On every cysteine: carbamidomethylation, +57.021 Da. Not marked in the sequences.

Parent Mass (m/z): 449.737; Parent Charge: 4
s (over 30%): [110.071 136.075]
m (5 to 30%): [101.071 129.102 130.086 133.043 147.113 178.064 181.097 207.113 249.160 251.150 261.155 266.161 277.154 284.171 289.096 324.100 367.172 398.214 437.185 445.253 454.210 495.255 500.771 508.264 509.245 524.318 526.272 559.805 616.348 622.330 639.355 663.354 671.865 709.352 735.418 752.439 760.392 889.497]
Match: IYCQITQHLLQNHK
ID confidence: firm
Close rivals: none close
Modified residues: only the fixed ones
Formula: C79H126N24O22S
Monoisotopic mass: 1794.9199 Da
Intensity explained: 83%
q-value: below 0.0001
Source protein: cGMP-inhibited 3',5'-cyclic phosphodiesterase 3A (PDE3A, Q14432)
Protein positions: 1071-1084
Protein's organism: Homo sapiens
Measured neutral mass: 1794.919 Da
Explained peaks: 101.071 imm Q, 110.071 imm H, 129.102 y1-H2O+, 130.086 y1-NH3+, 133.043 imm C(cam), 136.075 imm Y, 147.113 y1+, 249.160 a2+, 251.150 HL internal, 266.161 y2-H2O+, 277.154 b2+, 284.171 y2+, 289.096 CQ internal, 324.100 YC internal, 367.172 TQH internal, 398.214 y3+, 437.185 b3+, 445.253 y7++, 500.771 y8-NH3++, 508.264 y4-H2O+, 509.245 y4-NH3+, 526.272 y4+, 559.805 y9++, 616.348 y10++, 622.330 y5-NH3+, 639.355 y5+, 671.865 y11-NH3++, 735.418 y6-NH3+, 752.439 y6+, 760.392 y12++, 889.497 y7+

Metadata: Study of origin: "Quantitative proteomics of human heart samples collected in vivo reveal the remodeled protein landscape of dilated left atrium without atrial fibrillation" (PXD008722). Organism(s): Homo sapiens. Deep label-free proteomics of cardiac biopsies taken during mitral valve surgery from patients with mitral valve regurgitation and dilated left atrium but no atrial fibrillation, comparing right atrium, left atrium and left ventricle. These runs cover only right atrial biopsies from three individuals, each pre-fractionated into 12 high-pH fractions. Recorded for this sample: material: right atrium biopsy; clinical group: mitral valve regurgitation; fraction: 6. Digestion enzyme: trypsin. MS2 spectra: HCD, acquired on Q Exactive.